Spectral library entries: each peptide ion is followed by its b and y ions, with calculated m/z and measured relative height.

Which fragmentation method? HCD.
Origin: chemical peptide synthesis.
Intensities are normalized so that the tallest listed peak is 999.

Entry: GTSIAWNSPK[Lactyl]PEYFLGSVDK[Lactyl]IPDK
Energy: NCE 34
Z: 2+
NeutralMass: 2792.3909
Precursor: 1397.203
mz  rel_int  annotation
1453.757  309  y12
472.277  245  y4
359.193  999  y3
262.140  157  y2
147.113  180  y1

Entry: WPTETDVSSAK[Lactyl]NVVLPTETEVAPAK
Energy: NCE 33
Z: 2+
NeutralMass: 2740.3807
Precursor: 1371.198
mz  rel_int  annotation
1913.023  49  y18
1699.854  41  b15
1667.921  44  y15
1487.701  50  b13
1467.805  90  y14
1388.633  94  b12
1353.762  80  y13
1274.590  46  b11
1254.694  242  y12
1155.626  411  y11
1074.474  47  b10
1042.542  999  y10
916.405  60  b8
844.441  49  y8
829.373  127  b7
744.354  129  b13++
730.304  228  b6
715.398  151  y7
615.277  79  b5
614.351  79  y6
514.230  98  b4
485.308  198  y5
386.240  629  y4
385.187  142  b3
315.203  914  y3
284.139  62  b2
218.150  145  y2
147.113  171  y1

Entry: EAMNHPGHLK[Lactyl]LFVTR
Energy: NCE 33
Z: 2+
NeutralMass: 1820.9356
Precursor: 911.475
mz  rel_int  annotation
1376.780  51  y11
1239.721  999  y10
1142.668  117  y9
1085.647  42  y8
948.588  111  y7
846.954  35  y14++
835.504  66  y6
811.435  44  y13++
745.915  44  y12++
737.304  25  b7
688.893  59  y11++
650.827  22  b11++
635.388  33  y5
620.364  142  y10++
583.229  116  b5
543.327  31  y8++
522.303  32  y4
446.170  34  b4
375.235  19  y3
332.127  22  b3
276.167  27  y2
201.087  42  b2
175.119  93  y1

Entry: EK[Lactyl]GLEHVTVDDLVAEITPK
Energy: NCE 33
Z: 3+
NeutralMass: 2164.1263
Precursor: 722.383
mz  rel_int  annotation
1408.695  121  b12
1399.768  38  y13
1300.699  198  y12
1295.611  250  b11
1199.652  132  y11
1180.584  24  b10
1100.583  283  y10
1065.557  37  b9
1018.549  19  y18++
985.556  118  y9
918.491  64  y17++
870.529  108  y8
865.441  92  b7
768.917  37  y14++
766.373  132  b6
757.445  539  y7
704.851  57  b12++
658.377  999  y6
648.309  212  b11++
629.314  46  b5
590.796  23  b10++
587.340  234  y5
500.271  32  b4
483.748  54  b8++
458.297  150  y4
433.224  22  b7++
387.187  35  b3
383.690  85  b6++
379.226  13  y7++
345.213  380  y3
330.166  121  b2
244.166  872  y2
147.113  117  y1

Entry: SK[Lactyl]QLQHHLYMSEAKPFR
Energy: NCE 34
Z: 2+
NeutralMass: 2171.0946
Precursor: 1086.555
mz  rel_int  annotation
1044.558  608  b8
931.474  166  b7
794.416  186  b6
657.357  999  b5
175.119  183  y1

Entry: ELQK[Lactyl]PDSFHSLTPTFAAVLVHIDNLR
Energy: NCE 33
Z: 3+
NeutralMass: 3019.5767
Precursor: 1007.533
mz  rel_int  annotation
1666.927  155  y15
1565.880  288  y14
1455.711  167  b12
1354.664  141  b11
1225.645  276  y22++
1220.711  224  y11
1149.674  453  y10
1078.637  374  y9
979.568  855  y8
936.462  146  b16++
866.484  576  y7
776.886  97  b13++
767.416  999  y6
668.361  99  b5
630.357  310  y5
571.309  97  b4
517.273  180  y4
433.746  117  y7++
402.246  430  y3
384.212  292  y6++
371.193  359  b3
288.203  105  y2
243.134  178  b2
175.119  607  y1

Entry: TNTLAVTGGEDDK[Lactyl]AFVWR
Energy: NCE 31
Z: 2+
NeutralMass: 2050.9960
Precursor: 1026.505
mz  rel_int  annotation
1877.892  9  b17
1836.913  6  y16
1735.865  21  y15
1622.781  195  y14
1592.744  20  b15
1551.744  723  y13
1452.675  999  y12
1445.675  56  b14
1351.628  691  y11
1294.606  261  y10
1237.585  128  y9
1108.542  88  y8
1059.495  59  b11
993.515  87  y7
944.468  55  b10
878.488  180  y6
811.894  20  y14++
796.876  10  b15++
776.376  70  y13++
726.841  60  y12++
701.383  49  b7
678.372  131  y5
607.335  182  y4
600.335  251  b6
501.267  409  b5
460.267  247  y3
430.230  252  b4
361.198  358  y2
317.146  467  b3
216.098  356  b2
175.119  310  y1

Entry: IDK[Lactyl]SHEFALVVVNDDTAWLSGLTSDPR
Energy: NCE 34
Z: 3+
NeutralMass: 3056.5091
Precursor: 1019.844
mz  rel_int  annotation
1410.763  47  b12
1311.694  102  b11
1303.664  49  y12
1212.626  173  b10
1202.616  52  y11
1131.579  122  y10
1113.557  216  b9
1000.473  187  b8
945.500  150  y9
929.436  34  b7
832.416  206  y8
782.368  55  b6
745.384  110  y7
575.278  52  y5
557.282  24  b9++
474.231  31  y4
272.172  999  y2
229.118  35  b2
175.119  200  y1

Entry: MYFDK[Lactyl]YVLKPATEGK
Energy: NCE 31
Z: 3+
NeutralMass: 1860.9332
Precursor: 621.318
mz  rel_int  annotation
1420.768  6  y12
1105.625  176  y10
942.562  232  y9
865.954  598  y14++
858.421  14  b14++
843.493  437  y8
784.422  719  y13++
730.409  472  y7
710.888  223  y12++
653.374  502  y11++
602.314  999  y6
557.206  20  b4
553.316  102  y10++
505.262  157  y5
434.225  78  y4
333.177  242  y3
301.661  165  y6++
295.111  341  b2
204.134  442  y2
147.113  960  y1

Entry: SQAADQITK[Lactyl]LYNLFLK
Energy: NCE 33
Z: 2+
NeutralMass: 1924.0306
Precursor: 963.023
mz  rel_int  annotation
1709.947  72  y14
1638.910  81  y13
1567.873  154  y12
1452.846  92  y11
1324.787  218  y10
1211.703  698  y9
1128.589  28  b10
1110.656  201  y8
910.540  340  y7
833.428  21  b14++
797.456  379  y6
714.342  75  b7
634.392  228  y5
601.258  79  b6
520.349  142  y4
473.199  318  b5
407.265  285  y3
358.172  146  b4
287.135  765  b3
260.197  195  y2
216.098  999  b2
147.113  156  y1

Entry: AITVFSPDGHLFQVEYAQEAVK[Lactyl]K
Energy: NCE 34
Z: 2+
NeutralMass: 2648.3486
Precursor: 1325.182
mz  rel_int  annotation
1875.928  42  b17
1818.938  65  y15
1804.891  26  b16
1761.917  31  y14
1641.827  130  b15
1624.858  66  y13
1512.785  244  b14
1511.774  121  y12
1413.716  115  b13
1364.706  116  y11
1285.658  102  b12
1236.647  92  y10
1138.589  273  b11
1137.579  139  y9
1133.063  38  y19++
1102.537  26  b20++
1067.018  23  b19++
1059.529  48  y18++
1025.505  205  b10
1016.013  115  y17++
1008.536  126  y8
938.467  30  b17++
888.446  24  b9
845.473  128  y7
821.417  37  b15++
774.436  94  y6
756.896  30  b14++
646.377  139  y5
619.345  58  b6
532.313  50  b5
517.334  236  y4
446.297  248  y3
385.245  161  b4
347.229  999  y2
286.176  500  b3
185.128  249  b2
147.113  52  y1

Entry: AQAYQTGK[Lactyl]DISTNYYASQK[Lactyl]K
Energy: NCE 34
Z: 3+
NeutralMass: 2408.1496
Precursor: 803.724
mz  rel_int  annotation
1261.606  262  y10
1174.574  288  y9
1148.558  148  b10
1073.526  346  y8
1035.474  222  b9
959.483  333  y7
796.420  999  y6
663.310  107  b6
633.357  874  y5
562.320  748  y4
475.287  172  y3
434.203  167  b4
347.229  627  y2
271.140  633  b3
200.103  742  b2
147.113  390  y1
136.074  974  immonium Y

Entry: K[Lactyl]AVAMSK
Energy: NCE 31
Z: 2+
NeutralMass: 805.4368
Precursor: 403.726
mz  rel_int  annotation
660.339  825  b6
606.328  727  y6
573.307  71  b5
535.291  999  y5
442.266  109  b4
436.222  437  y4
371.229  396  b3
365.185  308  y3
330.673  84  b6++
287.157  37  b5++
272.160  575  b2
234.145  623  y2
147.113  789  y1